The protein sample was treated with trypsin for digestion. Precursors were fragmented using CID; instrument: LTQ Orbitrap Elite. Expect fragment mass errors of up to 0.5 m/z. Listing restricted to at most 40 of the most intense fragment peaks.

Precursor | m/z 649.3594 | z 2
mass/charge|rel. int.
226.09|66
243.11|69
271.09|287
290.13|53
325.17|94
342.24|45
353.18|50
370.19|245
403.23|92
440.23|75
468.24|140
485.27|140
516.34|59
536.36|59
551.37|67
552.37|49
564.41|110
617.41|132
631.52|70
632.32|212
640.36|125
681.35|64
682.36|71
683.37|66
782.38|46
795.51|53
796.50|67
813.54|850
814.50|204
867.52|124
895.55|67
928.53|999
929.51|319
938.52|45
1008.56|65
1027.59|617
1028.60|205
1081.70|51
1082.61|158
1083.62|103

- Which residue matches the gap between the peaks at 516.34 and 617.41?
  Difference 101.07, in line with threonine (T) (residue mass 101.05).

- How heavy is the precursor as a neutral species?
  The calculation (m/z − 1.00728) × 2 returns 1296.704 Da.

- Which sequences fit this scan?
  1. GNVVDPVTLIDR (confidence 99%)

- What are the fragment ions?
  928.53  y8
813.54  y7
1027.59  y9
929.51  y8 isotope
271.09  b3
370.19  b4
1028.60  y9 isotope
814.50  y7 isotope
468.24  b5-17
485.27  b5
617.41  y5
640.36  precursor-18^2
867.52  a9
403.23  y3
243.11  a3
796.50  y7-17
895.55  b9
1008.56  b10
681.35  b7
516.34  y4
290.13  y2
795.51  y7-18
353.18  b4-17
782.38  b8
342.24  a4

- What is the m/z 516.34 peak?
  It is y4 at m/z 516.34: the last 4 residues (LIDR), charge 1+.

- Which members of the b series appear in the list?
  b3, b4, b5, b7, b8, b9 and b10.

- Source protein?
  Methionine--tRNA ligase (metG, A0A7V9Z9S7), residues 304 to 315.